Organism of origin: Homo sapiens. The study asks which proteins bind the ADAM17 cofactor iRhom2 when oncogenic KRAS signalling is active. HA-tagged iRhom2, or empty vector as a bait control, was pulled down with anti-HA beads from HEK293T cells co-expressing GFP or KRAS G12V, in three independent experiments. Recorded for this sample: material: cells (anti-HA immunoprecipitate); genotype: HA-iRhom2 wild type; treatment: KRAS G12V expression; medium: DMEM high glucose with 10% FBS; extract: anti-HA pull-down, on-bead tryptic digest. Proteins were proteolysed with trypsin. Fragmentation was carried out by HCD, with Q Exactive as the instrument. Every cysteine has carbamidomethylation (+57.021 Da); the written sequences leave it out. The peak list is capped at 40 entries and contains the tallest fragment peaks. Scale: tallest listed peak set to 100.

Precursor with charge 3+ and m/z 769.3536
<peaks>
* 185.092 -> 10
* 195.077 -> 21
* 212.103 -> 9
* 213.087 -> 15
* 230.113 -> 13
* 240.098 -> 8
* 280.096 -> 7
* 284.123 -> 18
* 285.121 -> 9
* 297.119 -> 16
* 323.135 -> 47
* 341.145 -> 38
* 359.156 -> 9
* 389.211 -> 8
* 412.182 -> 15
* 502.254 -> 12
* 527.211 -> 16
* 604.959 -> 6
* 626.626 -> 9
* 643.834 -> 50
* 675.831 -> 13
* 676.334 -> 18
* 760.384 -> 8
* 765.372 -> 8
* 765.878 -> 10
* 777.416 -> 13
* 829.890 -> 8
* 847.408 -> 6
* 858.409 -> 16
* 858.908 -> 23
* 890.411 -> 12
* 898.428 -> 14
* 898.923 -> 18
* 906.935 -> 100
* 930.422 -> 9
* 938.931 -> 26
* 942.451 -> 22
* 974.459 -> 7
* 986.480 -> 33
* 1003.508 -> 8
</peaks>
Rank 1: ETQAPGEQDSM[Oxidation]LPEGFQNRR (0.90)
Chemical formula: C94H148N30O36S
Error: -0.2 ppm
Matched intensity: 69%
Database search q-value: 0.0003
Source protein: Inactive rhomboid protein 2 (RHBDF2, Q6PJF5)
Protein's organism: Homo sapiens
Residues whose order the peaks leave open: E1-Q3, G6-D9, S10-L12, P13-E14, G15-R20
Peak annotations: 777.416 y6, 389.211 y6++, 1003.508 y8, 502.254 y8++, 675.831 y11++, 890.411 y15++, 938.931 y16++, 974.459 y17++, 359.156 b3, 760.384 y6-NH3, 986.480 y8-NH3, 643.834 y11-CH4SO++, 858.409 y15-CH4SO++, 906.935 y16-CH4SO++, 930.422 y16-NH3++, 942.451 y17-CH4SO++, 213.087 b2-H2O, 341.145 b3-H2O, 412.182 b4-H2O, 284.123 int. PGE, 527.211 int. PGEQD, 676.334 y11++ iso1, 858.908 y15-CH4SO++ iso1